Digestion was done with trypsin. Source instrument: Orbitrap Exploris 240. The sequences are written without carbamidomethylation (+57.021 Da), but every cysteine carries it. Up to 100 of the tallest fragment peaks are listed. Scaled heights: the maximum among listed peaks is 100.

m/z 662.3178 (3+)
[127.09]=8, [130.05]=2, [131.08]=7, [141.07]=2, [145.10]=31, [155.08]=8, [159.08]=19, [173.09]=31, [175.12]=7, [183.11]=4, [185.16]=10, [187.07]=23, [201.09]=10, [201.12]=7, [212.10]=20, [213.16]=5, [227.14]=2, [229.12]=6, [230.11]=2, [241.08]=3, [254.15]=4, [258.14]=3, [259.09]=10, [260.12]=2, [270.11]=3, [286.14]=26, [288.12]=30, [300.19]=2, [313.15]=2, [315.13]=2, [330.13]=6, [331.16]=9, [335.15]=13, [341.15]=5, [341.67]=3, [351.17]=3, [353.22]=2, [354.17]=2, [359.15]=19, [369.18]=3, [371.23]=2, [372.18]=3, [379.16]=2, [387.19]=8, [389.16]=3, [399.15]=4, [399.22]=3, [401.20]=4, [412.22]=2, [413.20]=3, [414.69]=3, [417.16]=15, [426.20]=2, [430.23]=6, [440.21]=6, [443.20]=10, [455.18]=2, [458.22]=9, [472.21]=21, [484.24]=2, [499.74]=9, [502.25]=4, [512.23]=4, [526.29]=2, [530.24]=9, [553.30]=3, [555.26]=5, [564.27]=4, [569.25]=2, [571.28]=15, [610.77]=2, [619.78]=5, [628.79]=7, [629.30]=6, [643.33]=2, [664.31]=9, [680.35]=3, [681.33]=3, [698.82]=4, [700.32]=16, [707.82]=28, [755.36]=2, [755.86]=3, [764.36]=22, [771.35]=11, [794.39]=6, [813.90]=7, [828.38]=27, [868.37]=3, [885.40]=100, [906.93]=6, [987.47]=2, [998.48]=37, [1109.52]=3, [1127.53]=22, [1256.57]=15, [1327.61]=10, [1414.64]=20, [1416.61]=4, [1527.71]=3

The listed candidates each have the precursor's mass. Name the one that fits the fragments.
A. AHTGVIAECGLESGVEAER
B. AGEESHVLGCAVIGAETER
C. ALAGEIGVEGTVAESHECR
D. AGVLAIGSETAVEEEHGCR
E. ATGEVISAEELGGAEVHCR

Option E. Matches (b and y ions) = 1 for A, 1 for B, 2 for C, 2 for D and 29 for E.

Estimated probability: 99%
Assignments:
ion	m/z
y8	885.40
y9	998.48
a2	145.10
b2	173.09
internal TGE	288.12
y13^2+	707.82
y7	828.38
y4^2+	286.14
internal GE	187.07
y10	1127.53
y14^2+	764.36
y3	472.21
y13	1414.64
b3-H2O	212.10
internal TG	159.08
b4	359.15
y5	700.32
internal SAEE	417.16
y4	571.28
y11	1256.57
y2	335.15
y6	771.35
internal AE	201.09
internal EE	259.09
internal VI-CO	185.16
y12	1327.61
y8^2+	443.20
b5	458.22
y12^2+	664.31
y9^2+	499.74
a4	331.16
b2-H2O	155.08
internal TGEV	387.19
y1	175.12
internal IS	201.12
internal TG-CO	131.08
y15^2+	813.90
y11^2+	628.79
b5-H2O	440.21
a5	430.23
y17^2+	906.93
internal AEE	330.13
internal EV	229.12
y11-H2O^2+	619.78
b4-H2O	341.15
y10-H2O^2+	555.26
internal VI	213.16
y13-H2O^2+	698.82
internal IS-H2O	183.11
y10^2+	564.27
internal ISAE	401.20
internal TGE-H2O	270.11
internal EEL	372.18
y8-NH3	868.37
y14-NH3^2+	755.86
internal GEVI	399.22
y14	1527.71
internal EE-H2O	241.08
y7^2+	414.69
y10-H2O	1109.52
b6-H2O	553.30
internal TG-H2O	141.07
b3	230.11
internal VISA	371.23
y14-H2O^2+	755.36
internal GGAE	315.13
y3-NH3	455.18
internal EEL-H2O	354.17
internal VIS	300.19